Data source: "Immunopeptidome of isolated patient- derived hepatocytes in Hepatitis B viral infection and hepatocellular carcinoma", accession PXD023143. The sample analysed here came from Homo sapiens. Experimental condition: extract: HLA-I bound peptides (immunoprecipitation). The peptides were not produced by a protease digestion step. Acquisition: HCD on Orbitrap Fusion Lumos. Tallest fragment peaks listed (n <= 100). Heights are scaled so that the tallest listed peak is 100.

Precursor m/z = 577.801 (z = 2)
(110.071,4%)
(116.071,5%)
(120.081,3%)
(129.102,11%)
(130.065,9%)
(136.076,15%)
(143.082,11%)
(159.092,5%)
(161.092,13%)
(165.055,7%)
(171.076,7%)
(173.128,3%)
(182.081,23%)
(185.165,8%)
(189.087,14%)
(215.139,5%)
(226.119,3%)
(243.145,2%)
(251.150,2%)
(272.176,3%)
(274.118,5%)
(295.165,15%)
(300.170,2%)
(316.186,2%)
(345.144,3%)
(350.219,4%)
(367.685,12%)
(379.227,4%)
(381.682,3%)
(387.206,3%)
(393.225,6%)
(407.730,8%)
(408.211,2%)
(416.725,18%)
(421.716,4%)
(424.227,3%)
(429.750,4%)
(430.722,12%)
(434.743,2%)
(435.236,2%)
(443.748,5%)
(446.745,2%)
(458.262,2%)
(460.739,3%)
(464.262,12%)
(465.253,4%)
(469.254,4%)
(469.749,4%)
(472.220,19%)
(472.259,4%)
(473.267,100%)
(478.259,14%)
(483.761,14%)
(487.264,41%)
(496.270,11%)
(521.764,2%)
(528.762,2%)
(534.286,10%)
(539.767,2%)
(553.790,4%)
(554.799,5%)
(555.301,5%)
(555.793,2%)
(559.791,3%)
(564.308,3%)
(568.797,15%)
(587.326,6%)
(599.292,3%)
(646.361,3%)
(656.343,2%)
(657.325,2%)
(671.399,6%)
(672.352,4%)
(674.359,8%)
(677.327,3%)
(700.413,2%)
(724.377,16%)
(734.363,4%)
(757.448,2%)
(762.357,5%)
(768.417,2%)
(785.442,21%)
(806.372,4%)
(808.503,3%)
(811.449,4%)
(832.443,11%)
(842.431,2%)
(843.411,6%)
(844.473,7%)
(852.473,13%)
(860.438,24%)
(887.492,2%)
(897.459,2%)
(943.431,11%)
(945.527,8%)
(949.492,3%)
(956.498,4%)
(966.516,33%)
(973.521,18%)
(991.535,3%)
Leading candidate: STNKRSWLY (0.99)
Modified residues: none
Calculated mass: 1153.5880 Da
Intensity explained: 46%
Cleavages seen: 8 of 8
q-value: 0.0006
Protein match: Homogentisate 1,2-dioxygenase (HGD, Q93099)
Position in protein: 54-62
Protein's organism: Homo sapiens
Observed mass: 1153.587 Da
Assigned peaks: 487.26 -> b8(2+) | 966.52 -> y7 | 860.44 -> b7 | 182.08 -> y1 | 973.52 -> b8 | 724.38 -> y5 | 136.08 -> Y immonium | 295.17 -> y2 | 568.80 -> precursor-18(2+) | 483.76 -> y7(2+) | 478.26 -> b8-18(2+) | 189.09 -> b2 | 852.47 -> y6 | 161.09 -> a2 | 430.72 -> b7(2+) | 832.44 -> a7 | 534.29 -> y8(2+) | 945.53 -> a8 | 674.36 -> b6 | 171.08 -> b2-18 | 587.33 -> b5 | 843.41 -> b7-17 | 159.09 -> W immonium | 274.12 -> internal-SW | 956.50 -> b8-17 | 421.72 -> b7-18(2+) | 949.49 -> y7-17 | 272.18 -> internal-WL-28 | 387.21 -> internal-SWL | 646.36 -> a6 | 300.17 -> internal-WL | 842.43 -> b7-18 | 656.34 -> b6-18 | 243.15 -> internal-NK
Probable second peptide in the scan: VIHEKGFYY, 2+, precursor 578.30. Ions: 345.14 -> y2 | 350.22 -> b3 | 677.33 -> y5 | 806.37 -> y6 | 811.45 -> b7 | 943.43 -> y7